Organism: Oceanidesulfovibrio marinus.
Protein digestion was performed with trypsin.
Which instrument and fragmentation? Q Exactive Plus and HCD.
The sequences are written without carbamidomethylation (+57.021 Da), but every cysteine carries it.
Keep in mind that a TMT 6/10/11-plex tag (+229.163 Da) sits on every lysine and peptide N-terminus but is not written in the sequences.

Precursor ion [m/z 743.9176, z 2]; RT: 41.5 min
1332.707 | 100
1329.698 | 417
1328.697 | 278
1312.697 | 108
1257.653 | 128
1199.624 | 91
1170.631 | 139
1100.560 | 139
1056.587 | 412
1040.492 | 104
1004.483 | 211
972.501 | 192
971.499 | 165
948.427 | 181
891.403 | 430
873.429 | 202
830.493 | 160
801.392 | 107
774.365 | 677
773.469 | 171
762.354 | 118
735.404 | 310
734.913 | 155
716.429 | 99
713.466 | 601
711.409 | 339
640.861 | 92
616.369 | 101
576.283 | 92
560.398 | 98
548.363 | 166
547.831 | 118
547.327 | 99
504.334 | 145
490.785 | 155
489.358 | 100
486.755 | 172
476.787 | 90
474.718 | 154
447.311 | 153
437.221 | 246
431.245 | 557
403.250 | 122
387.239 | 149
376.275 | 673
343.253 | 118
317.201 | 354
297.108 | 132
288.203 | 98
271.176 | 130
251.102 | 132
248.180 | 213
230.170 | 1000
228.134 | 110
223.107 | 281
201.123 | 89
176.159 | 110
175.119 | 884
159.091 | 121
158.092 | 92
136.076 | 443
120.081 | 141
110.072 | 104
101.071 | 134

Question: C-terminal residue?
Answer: Residue: arginine (R).

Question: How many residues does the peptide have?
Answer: Number of residues: 11.

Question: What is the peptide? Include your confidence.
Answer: SNPMDVVQVIR
Conf.: firm
Other candidates: none found

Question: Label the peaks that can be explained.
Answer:
175.12	y1
288.20	y2
713.47	y6
1056.59	y9
1170.63	y10
317.20	b1
431.25	b2
774.37	b5
873.43	b6
972.50	b7
1100.56	b8
1199.62	b9
158.09	y1-NH3
271.18	y2-NH3
403.25	a2
734.91	parent-H2O 2+
735.40	parent-NH3 2+
101.07	immonium Q
230.17	intact tag
Probable co-eluting peptide: VNDQDM(+15.99)ILDIGPQTAK (3+, m/z 744.74): y1 376.28, y2 447.31, y3 548.36, y5 773.47, b5 801.39, y6 830.49, b6 948.43